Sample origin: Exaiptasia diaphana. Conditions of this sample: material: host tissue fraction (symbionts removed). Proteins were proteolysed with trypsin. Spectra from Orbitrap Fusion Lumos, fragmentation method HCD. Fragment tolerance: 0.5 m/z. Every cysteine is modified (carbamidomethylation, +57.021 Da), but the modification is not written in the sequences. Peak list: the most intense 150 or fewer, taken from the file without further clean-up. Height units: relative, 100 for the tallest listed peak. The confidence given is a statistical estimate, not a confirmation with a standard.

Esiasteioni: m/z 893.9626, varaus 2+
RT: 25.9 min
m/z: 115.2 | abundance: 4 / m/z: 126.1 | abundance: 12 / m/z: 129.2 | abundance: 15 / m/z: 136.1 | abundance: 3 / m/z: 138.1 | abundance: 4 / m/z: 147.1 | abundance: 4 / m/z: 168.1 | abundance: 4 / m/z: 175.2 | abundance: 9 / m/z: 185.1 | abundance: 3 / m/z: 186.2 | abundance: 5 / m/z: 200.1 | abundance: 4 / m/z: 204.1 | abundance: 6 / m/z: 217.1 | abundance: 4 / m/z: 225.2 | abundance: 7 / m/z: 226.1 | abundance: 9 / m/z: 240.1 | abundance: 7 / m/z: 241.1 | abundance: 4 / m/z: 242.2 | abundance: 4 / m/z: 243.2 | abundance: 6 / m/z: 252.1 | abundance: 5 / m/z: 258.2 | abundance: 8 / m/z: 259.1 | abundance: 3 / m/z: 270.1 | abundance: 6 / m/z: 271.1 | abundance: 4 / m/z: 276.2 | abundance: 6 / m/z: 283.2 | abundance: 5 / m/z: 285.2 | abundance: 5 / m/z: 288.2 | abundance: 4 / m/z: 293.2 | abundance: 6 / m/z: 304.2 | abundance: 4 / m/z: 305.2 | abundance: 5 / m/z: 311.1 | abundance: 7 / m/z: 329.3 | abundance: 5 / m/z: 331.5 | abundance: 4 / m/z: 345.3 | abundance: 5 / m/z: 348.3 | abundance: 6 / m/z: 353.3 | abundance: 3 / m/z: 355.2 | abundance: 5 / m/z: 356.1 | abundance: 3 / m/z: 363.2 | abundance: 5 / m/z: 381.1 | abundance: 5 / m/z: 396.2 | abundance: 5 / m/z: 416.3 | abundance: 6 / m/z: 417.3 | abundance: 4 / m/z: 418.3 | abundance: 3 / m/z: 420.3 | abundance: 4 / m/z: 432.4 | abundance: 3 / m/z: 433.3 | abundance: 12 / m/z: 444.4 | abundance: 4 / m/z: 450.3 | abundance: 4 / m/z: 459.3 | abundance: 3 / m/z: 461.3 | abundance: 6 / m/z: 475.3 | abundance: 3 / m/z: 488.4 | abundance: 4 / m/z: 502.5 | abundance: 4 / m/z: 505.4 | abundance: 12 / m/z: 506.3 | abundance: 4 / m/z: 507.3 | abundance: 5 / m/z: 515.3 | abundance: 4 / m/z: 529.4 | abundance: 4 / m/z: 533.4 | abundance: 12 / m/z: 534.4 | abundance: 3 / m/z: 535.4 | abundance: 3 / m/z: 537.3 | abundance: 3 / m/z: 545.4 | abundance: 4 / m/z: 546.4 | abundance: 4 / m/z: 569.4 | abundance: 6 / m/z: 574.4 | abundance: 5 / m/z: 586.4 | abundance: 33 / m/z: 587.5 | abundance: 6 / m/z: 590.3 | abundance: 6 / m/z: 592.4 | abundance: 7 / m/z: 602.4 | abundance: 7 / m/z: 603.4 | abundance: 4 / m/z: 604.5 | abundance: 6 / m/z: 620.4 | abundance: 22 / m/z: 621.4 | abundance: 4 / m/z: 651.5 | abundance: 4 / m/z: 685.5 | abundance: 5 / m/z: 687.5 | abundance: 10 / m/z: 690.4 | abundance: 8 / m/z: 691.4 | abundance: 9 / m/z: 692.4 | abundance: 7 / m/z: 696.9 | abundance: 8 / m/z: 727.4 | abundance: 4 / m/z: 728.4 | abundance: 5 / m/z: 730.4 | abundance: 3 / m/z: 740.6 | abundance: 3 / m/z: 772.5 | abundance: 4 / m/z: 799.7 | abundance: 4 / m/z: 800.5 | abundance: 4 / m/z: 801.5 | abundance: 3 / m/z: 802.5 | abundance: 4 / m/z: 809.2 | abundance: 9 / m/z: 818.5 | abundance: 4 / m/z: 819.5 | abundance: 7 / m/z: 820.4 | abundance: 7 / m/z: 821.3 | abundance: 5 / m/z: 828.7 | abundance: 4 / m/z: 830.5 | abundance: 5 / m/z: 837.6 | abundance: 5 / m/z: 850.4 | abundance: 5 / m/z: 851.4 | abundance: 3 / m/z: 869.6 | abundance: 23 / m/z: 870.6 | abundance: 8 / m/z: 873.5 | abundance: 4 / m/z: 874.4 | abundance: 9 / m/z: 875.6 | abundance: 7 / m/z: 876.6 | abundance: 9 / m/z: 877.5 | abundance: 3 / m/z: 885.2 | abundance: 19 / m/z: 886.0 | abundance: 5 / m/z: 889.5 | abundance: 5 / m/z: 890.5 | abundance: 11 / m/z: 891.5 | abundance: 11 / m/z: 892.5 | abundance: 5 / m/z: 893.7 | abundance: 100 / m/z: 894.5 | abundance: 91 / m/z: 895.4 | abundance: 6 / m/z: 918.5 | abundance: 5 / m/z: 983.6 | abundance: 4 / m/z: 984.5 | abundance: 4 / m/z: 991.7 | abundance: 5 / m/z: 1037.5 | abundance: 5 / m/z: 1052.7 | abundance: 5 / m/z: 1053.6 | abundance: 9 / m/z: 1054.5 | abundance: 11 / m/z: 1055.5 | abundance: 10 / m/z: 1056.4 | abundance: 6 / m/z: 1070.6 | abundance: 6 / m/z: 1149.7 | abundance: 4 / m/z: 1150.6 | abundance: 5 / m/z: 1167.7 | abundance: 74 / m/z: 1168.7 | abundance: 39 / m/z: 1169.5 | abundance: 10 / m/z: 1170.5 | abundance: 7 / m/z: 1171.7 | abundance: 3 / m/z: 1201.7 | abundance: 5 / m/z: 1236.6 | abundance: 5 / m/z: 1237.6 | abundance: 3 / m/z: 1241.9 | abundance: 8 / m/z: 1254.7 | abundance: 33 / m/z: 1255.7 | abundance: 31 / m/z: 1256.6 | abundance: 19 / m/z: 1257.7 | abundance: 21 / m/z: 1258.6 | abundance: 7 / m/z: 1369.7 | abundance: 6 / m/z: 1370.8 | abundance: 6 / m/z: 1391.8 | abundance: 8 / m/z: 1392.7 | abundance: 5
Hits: {"LGPQHSPSNPSVPLGGSR": "99%"}
Modifications: none | Cleavages seen: 11 of 17 | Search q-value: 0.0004 | Protein's organism: Exaiptasia diaphana | Order not fixed by the main ion series: L1-G2, P3-Q4, P13-S17
Ions assigned: y12 1167.7; y12 isotope 1168.7; y13 1254.7; y6 586.4; y13 isotope 1255.7; y9 869.6; b6 620.4; precursor-18^2 885.2; a5 505.4; b5 533.4; a9 890.5; y14-18^2 687.5; y1 175.2; y11-17 1053.6; y16^2 809.2; y14 1391.8; y9 isotope 870.6; b6-18 602.4; a6 592.4; y6-17 569.4; y6 isotope 587.5; y11 1070.6; b9 918.5; b12 1201.7; y14 isotope 1392.7; y7 685.5; y12-17 1150.6; y11-18 1052.7; b4 396.2; b6 isotope 621.4; b5-18 515.3; y8 772.5; y12-18 1149.7; y10 983.6; b5 isotope 534.4